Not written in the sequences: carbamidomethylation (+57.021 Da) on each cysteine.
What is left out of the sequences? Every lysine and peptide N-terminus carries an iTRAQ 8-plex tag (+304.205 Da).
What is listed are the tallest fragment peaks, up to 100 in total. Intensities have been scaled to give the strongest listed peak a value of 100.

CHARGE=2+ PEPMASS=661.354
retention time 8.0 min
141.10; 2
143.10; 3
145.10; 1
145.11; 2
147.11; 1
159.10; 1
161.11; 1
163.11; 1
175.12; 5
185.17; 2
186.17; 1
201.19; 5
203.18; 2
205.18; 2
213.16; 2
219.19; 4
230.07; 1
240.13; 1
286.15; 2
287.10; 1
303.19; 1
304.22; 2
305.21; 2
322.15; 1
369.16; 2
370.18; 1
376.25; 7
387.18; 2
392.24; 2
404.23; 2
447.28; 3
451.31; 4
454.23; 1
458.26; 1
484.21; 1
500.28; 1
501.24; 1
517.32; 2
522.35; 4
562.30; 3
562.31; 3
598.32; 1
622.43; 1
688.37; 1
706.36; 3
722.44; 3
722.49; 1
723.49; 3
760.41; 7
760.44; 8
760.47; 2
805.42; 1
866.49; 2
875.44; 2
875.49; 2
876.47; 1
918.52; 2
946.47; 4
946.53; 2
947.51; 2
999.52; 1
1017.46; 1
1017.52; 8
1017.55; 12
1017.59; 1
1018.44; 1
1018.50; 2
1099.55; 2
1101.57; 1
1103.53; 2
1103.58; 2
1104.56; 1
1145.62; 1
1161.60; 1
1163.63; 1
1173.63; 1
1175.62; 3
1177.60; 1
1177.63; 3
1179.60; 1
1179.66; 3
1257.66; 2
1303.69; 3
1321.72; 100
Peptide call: AADGSVLTQR
Probability: 0.90
Also possible: nothing close
PTMs: only the fixed ones
Formula: C48[13C]7H96N17[15N]O19
Share of listed intensity explained: 16%
Cleavages seen: 7 of 9
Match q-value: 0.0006
Source protein: Arf-GAP domain-containing protein (Ahy_A05g023106, A0A445D2X9)
Residues the ladder does not order: G4-S5, T8-Q9
Labelled peaks:
- 175.12: y1+
- 286.15: y2-NH3+
- 305.21: intact tag
- 376.25: b1+
- 404.23: y3+
- 447.28: b2+
- 500.28: y4-NH3+
- 517.32: y4+
- 562.31: b3+
- 688.37: b5-H2O+
- 706.36: b5+
- 760.44: y7+
- 805.42: b6+
- 875.44: y8+
- 918.52: b7+
- 946.47: y9+

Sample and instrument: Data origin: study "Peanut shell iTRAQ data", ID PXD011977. Sample organism: Arachis hypogaea. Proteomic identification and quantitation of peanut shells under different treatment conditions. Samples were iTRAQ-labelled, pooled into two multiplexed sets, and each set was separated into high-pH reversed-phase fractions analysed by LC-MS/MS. Conditions of this sample: run type: fraction series; material: shell; extract: high-pH reversed-phase peptide fraction; itraq channels: mixed treatment conditions. The sample was digested using trypsin. Mass spectrometer: TripleTOF 5600.